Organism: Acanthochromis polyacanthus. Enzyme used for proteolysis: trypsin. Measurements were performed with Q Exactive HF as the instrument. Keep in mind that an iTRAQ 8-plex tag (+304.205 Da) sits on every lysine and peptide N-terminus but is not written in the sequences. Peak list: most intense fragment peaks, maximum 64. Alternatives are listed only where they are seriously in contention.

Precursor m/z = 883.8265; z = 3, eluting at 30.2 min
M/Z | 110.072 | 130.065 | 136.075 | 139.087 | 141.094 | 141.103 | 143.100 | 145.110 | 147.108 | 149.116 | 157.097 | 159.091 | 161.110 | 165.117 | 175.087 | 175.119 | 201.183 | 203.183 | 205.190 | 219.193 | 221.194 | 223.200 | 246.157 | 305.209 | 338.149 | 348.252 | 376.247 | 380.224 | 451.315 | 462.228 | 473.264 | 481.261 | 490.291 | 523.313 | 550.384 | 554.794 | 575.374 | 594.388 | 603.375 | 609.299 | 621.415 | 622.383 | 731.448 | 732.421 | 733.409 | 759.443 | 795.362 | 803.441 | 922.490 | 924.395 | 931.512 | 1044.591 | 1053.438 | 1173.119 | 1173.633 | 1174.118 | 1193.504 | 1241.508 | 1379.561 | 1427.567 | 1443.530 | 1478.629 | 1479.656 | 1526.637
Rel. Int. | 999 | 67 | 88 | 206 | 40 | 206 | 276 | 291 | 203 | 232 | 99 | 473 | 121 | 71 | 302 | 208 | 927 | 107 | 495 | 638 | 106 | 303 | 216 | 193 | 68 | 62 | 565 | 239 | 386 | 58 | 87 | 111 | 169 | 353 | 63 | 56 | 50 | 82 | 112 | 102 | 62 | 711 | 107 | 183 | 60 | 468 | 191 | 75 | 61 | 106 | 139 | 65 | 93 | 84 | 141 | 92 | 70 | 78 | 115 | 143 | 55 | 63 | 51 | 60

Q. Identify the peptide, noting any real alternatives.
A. ANLEAQIAEAEERGELAVK
Confidence in the match: 0.98

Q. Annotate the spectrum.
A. 451.315 (y1), 550.384 (y2), 621.415 (y3), 376.247 (b1), 490.291 (b2), 603.375 (b3), 732.421 (b4), 803.441 (b5), 931.512 (b6), 1044.591 (b7), 473.264 (b2-NH3), 348.252 (a1), 575.374 (a3), 305.209 (intact tag)
Probably co-isolated: AFVHWYVGEGM[Oxidation]EEGEFSEAR/3 at m/z 884.07, with 175.119 (y1), 246.157 (y2), 462.228 (y4), 523.313 (b2), 609.299 (y5), 622.383 (b3), 759.443 (b4), 795.362 (y7), 924.395 (y8), 1053.438 (y9)